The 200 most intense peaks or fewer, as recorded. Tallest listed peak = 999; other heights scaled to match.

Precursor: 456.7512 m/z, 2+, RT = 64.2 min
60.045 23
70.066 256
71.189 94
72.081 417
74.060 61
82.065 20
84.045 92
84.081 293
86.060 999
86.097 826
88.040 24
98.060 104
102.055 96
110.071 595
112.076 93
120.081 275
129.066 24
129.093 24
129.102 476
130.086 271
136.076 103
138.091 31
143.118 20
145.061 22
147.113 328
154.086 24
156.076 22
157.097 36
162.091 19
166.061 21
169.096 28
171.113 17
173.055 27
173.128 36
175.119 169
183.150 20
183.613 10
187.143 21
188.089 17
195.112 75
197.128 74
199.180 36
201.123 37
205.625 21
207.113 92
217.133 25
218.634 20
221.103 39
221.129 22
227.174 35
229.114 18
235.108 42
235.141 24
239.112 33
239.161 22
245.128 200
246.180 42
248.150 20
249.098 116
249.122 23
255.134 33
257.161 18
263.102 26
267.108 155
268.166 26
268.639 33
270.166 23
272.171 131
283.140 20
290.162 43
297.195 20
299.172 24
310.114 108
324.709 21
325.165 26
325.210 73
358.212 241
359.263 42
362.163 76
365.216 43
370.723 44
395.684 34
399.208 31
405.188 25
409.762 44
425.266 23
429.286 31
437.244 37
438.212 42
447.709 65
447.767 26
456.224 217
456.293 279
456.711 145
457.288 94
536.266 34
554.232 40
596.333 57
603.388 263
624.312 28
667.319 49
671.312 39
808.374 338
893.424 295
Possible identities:
1. (carb)-EHPFLVK 80%
Neutral mass: 911.488 Da
What each peak is: 70.066 imm P; 72.081 imm V; 84.045 imm E-H2O; 84.081 imm K-NH3; 86.097 imm L/I; 102.055 imm E; 110.071 imm H; 120.081 imm F; 129.102 y1-H2O; 130.086 y1-NH3; 145.061 a1; 147.113 y1; 173.055 b1; 246.180 y2; 310.114 b2; 358.212 internal PFL; 359.263 y3; 370.723 y6(2+); 554.232 b4; 603.388 y5; 667.319 b5

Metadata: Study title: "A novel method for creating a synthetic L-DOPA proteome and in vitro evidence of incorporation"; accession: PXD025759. The sample was obtained from Homo sapiens. Experimental condition: strain: SH-SY5Y; material: cell lysate tryptic digest (pooled, untreated cells); treatment: tyrosinase conversion; dose: tyrosinase:peptide 10:1. Cleavage enzyme: trypsin. Acquisition instrument: Q Exactive.